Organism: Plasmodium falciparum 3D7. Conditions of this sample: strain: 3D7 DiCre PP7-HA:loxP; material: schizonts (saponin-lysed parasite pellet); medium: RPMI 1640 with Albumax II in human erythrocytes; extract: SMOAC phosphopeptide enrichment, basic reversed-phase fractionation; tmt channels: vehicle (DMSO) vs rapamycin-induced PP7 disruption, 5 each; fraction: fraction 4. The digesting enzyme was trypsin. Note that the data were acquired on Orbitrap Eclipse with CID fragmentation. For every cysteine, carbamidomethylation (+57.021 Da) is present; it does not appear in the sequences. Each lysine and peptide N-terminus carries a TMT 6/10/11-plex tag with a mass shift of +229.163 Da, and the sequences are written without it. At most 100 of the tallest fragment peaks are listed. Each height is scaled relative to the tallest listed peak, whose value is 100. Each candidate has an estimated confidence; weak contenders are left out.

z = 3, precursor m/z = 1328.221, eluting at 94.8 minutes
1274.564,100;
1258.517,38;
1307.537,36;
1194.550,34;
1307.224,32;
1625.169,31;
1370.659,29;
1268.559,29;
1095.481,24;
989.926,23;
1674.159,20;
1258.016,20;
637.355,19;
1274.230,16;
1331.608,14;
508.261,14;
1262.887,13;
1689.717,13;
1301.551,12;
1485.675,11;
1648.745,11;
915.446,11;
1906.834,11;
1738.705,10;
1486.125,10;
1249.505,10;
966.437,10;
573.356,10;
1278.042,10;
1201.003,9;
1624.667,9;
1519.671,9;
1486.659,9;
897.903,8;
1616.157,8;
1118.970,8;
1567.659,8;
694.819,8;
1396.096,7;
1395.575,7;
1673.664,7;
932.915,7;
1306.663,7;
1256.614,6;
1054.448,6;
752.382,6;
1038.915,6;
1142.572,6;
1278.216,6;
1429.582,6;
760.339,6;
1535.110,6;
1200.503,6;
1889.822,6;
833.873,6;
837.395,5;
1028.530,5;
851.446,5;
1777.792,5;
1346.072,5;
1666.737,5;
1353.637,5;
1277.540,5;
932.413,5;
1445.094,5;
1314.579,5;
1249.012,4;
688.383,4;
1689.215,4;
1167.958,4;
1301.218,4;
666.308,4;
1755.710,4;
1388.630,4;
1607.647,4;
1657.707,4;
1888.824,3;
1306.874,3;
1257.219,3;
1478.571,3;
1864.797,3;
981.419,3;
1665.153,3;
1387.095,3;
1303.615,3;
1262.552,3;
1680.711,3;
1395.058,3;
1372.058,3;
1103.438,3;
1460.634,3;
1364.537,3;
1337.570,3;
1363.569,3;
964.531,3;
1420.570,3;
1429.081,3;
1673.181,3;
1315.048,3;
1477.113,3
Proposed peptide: YDNTNEEVHGMFQS[+79.9663]DEEYDNNNLYDNM[+15.9949]K
P(correct): 0.99
Elemental formula: C159[13C]8H243N40[15N]2O65PS2
Calculated mass: 3981.6389 Da
Matched intensity: 60%
Order taken from the database: Y1-D2, N3-N5, S14-D15, N26-K28
Explained peaks: 508.261 (b2), 573.356 (y3-CH4SO), 637.355 (y3), 666.308 (b9++), 688.383 (y4-CH4SO), 694.819 (b10++), 752.382 (y4), 760.339 (b11++), 833.873 (b12++), 837.395 (b5), 851.446 (y5-CH4SO), 897.903 (b13++), 915.446 (y5), 932.413 (b14-H3PO4++), 932.915 (b14-H3PO4++ isotope), 964.531 (y6-CH4SO), 966.437 (b6), 989.926 (b15-H3PO4++), 1028.530 (y6), 1038.915 (b15++), 1054.448 (b16-H3PO4++), 1095.481 (b7), 1103.438 (b16++), 1118.970 (b17-H3PO4++), 1142.572 (y7), 1167.958 (b17++), 1194.550 (b8), 1200.503 (b18-H3PO4++), 1201.003 (b18-H3PO4++ isotope), 1256.614 (y8), 1258.016 (b19-H3PO4++), 1258.517 (b19-H3PO4++ isotope), 1277.540 (y19-H3PO4++), 1278.042 (y19-H3PO4++ isotope), 1303.615 (a9), 1306.663 (y9-CH4SO), 1314.579 (b9-NH3), 1315.048 (b20-H3PO4++), 1331.608 (b9), 1346.072 (y20-H3PO4++), 1353.637 (y9-NH3), 1370.659 (y9), 1372.058 (b21-H3PO4++), 1388.630 (b10), 1395.058 (y20++), 1429.081 (b22-H3PO4++), 1429.582 (b22-H3PO4++ isotope), 1485.675 (y10), 1519.671 (b11), 1624.667 (b25-H3PO4++), 1625.169 (b25-H3PO4++ isotope), 1648.745 (y11), 1665.153 (b25-NH3++), 1666.737 (b12), 1673.664 (b25++), 1674.159 (b25++ isotope), 1689.215 (y26-H3PO4++), 1689.717 (y26-H3PO4++ isotope), 1777.792 (y12), 1888.824 (y13-H2O), 1889.822 (y13-NH3), 1906.834 (y13)